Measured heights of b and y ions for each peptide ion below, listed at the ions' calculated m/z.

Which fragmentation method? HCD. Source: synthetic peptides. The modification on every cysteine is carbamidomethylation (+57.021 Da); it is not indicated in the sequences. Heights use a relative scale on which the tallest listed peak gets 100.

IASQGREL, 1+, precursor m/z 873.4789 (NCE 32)
185.128	9	b2
272.160	5	b3
400.219	6	b4
457.241	7	b5
474.267	6	y4
613.342	18	b6
742.384	15	b7
760.395	100	y7

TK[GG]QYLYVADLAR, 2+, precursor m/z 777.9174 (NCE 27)
175.119	6	y1
344.193	35	b2
359.240	7	y3
472.251	32	b3
474.267	9	y4
545.304	21	y5
635.315	9	b4
644.373	21	y6
727.394	12	y11++
748.399	16	b5
807.436	47	y7
911.462	9	b6
920.520	44	y8
1010.531	6	b7
1083.583	63	y9
1211.642	100	y10

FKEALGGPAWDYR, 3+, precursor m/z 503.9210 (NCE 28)
175.119	5	y1
276.171	5	b2
320.148	5	y4++
338.182	82	y2
352.192	3	b7++
400.719	4	b8++
404.193	67	y6++
432.704	9	y7++
436.237	1	b9++
453.209	37	y3
461.214	2	y8++
476.250	3	b4
517.756	1	y9++
589.334	7	b5
639.289	100	y4
646.356	5	b6
681.844	3	y12++
703.377	64	b7
710.326	58	y5
807.378	19	y6
864.400	3	y7
871.467	17	b9
921.421	9	y8

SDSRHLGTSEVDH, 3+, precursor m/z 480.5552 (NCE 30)
156.077	91	y1
203.066	11	b2
271.104	45	y2
292.133	35	b5++
293.627	3	y5++
344.151	3	y6++
348.675	23	b6++
370.172	22	y3
377.186	41	b7++
427.709	14	b8++
446.199	18	b4
499.215	15	y4
535.747	24	b10++
575.784	3	y10++
583.258	100	b5
585.281	10	b11++
586.247	35	y5
619.300	39	y11++
642.794	36	b12++
676.813	14	y12++
687.294	20	y6
696.342	13	b6
744.316	62	y7
753.364	8	b7
854.411	4	b8
857.400	5	y8
1070.486	4	b10

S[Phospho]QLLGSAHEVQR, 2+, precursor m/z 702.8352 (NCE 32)
175.119	6	y1
296.064	22	b2
303.178	5	y2
370.196	1	y6++
402.246	7	y3
409.148	22	b3
413.712	3	y7++
442.223	10	y8++
498.765	21	y9++
522.232	1	b4
531.289	11	y4
555.307	15	y10++
619.336	2	y11++
668.347	16	y5
739.385	13	y6
826.417	19	y7
883.438	100	y8
996.522	71	y9
1109.606	14	y10